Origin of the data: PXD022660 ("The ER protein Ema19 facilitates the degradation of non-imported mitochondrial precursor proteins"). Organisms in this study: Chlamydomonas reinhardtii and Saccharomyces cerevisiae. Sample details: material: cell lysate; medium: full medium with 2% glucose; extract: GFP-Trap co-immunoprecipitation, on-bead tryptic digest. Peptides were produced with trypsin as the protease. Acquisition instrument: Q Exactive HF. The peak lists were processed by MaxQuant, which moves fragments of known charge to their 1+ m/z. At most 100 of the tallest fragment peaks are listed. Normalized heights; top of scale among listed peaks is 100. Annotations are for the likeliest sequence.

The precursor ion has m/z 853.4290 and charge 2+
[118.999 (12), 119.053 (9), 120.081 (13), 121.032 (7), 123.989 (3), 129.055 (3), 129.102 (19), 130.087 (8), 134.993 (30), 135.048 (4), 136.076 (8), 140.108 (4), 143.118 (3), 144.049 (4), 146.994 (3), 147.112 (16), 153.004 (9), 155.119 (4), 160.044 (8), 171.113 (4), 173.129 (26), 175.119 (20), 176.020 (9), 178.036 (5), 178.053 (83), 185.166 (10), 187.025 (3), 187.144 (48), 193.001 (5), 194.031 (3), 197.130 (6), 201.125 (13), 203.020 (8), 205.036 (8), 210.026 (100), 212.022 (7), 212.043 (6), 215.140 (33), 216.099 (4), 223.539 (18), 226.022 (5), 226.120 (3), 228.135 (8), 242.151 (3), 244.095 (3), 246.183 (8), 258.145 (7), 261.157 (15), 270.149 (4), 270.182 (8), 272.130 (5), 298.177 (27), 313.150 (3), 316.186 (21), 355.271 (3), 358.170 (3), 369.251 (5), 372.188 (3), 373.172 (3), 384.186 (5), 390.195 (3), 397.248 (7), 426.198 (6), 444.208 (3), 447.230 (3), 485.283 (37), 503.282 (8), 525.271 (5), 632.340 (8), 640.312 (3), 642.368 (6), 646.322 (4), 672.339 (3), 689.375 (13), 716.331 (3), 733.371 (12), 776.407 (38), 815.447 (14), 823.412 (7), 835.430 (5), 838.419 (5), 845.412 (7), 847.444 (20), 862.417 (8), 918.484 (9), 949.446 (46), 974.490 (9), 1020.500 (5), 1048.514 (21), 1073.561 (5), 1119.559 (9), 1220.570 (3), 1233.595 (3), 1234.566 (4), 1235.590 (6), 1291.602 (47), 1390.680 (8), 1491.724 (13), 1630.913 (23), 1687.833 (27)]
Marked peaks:
y1-H2O: 129.102
y1-NH3: 130.087
y1: 147.112
a2: 187.144
b2-H2O: 197.130
b2: 215.140
internal GDA: 244.095
internal TVG: 258.145
y2: 261.157
b3-H2O: 298.177
b3: 316.186
y3-H2O: 372.188
y3-NH3: 373.172
y3: 390.195
b4-H2O: 397.248
y4: 503.282
y6: 733.371
y7: 862.417
y8: 949.446
y9: 1048.514
y10: 1119.559
y11: 1234.566
y12: 1291.602
y13: 1390.680
y14: 1491.724
Top candidate: TITVGDAVSETELENK, probability 0.99
PTMs: none | Chemical formula: C71H120N18O30 | Organism: Saccharomyces cerevisiae